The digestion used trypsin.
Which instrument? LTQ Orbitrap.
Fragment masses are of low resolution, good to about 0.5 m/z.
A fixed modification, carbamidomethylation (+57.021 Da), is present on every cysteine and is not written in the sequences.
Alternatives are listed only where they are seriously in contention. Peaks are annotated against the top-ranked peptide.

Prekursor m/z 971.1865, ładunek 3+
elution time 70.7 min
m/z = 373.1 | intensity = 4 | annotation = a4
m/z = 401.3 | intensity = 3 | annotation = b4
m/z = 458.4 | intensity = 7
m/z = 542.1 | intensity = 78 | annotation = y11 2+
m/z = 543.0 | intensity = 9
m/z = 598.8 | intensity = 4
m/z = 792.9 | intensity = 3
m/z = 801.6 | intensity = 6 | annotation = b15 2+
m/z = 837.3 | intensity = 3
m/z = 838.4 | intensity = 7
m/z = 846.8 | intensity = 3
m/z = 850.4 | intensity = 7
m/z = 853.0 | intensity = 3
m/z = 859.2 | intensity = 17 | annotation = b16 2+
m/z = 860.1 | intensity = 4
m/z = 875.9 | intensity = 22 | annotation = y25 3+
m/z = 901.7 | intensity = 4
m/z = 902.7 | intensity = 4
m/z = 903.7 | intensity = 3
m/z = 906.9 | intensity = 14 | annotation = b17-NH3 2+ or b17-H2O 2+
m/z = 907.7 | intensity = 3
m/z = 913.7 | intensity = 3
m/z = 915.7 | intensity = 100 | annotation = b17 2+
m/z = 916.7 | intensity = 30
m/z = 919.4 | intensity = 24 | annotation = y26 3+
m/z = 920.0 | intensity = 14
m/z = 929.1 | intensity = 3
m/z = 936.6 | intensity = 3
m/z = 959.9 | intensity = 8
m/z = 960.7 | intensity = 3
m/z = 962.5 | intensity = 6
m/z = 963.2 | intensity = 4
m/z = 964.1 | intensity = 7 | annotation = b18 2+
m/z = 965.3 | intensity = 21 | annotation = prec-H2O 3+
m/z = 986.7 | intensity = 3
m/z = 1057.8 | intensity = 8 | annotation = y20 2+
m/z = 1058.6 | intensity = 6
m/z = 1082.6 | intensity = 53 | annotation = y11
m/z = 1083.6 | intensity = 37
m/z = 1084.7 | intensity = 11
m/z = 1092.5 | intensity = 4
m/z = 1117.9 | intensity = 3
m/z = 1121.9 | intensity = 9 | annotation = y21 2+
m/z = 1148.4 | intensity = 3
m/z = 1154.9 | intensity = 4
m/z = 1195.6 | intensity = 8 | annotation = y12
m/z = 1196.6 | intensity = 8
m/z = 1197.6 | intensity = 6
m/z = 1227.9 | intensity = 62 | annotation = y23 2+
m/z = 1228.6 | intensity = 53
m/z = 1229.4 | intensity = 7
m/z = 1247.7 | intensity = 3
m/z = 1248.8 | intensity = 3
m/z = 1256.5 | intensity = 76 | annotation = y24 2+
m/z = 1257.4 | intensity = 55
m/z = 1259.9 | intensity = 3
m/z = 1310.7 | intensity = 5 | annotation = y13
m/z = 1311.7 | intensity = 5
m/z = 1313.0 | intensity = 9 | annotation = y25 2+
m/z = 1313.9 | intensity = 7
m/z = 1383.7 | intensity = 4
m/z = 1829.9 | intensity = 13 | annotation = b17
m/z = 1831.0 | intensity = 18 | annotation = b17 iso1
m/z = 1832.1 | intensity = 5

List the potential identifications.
{"GVMLGPDQPVILHMLDIPPAAESLNGVK": "99%"}

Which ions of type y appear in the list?
y11, y12, y13, y20, y21, y23, y24, y25 and y26.

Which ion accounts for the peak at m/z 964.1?
At m/z 964.1: b18 2+, corresponding to the first 18 residues (GVMLGPDQPVILHMLDIP), charge 2+.

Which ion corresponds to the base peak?
The peak at m/z 915.7 is b17 2+: the first 17 residues (GVMLGPDQPVILHMLDI), charge 2+.

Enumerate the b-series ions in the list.
b4, b15, b16, b17 and b18.